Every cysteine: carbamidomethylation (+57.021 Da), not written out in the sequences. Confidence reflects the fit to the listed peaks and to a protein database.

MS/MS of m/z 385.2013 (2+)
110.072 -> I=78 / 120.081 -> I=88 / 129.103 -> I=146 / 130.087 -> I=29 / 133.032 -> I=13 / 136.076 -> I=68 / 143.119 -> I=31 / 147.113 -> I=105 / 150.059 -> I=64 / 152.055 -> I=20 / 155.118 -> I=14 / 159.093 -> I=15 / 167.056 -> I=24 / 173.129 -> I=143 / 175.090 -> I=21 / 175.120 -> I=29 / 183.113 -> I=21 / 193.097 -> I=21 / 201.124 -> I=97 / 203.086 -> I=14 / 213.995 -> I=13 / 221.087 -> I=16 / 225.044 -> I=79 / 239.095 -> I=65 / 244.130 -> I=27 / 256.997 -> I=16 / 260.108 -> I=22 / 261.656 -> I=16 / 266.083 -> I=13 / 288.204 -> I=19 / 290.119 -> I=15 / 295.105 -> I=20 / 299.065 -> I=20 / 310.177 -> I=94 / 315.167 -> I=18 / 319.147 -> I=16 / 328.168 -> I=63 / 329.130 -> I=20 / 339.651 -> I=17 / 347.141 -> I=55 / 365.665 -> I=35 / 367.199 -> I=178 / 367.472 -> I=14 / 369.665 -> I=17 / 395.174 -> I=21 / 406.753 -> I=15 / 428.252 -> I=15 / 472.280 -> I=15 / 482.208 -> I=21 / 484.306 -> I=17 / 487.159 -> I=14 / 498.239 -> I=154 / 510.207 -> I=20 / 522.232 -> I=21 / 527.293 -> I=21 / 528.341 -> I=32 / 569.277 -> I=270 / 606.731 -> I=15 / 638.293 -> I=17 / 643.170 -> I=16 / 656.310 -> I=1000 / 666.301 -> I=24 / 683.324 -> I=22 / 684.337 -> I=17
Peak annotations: [(129.103, "y(1)-H2O"), (130.087, "y(1)-NH3"), (136.076, "Y immonium"), (147.113, "y(1)"), (173.129, "a(2)"), (175.090, "internal AM-CO"), (183.113, "b(2)-H2O"), (201.124, "b(2)"), (203.086, "internal AM"), (260.108, "internal AMG"), (290.119, "internal SAM"), (310.177, "y(2)"), (347.141, "internal SAMG"), (367.199, "y(3)"), (498.239, "y(4)"), (569.277, "y(5)"), (638.293, "y(6)-H2O"), (656.310, "y(6)")]
Candidate: ISAMGYK
Est. probability: 99%
Other candidates: none
Modifications: none | Calculated mass: 768.3840 Da | Error: +5.2 ppm | Backbone bonds with an ion: 6 of 6 | Protein: Leupaxin (LPXN, O60711) | Location: 341-347 | Organism: Homo sapiens | Stretches of unproven order: none

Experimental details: Organism(s): Homo sapiens. These are HCD spectra.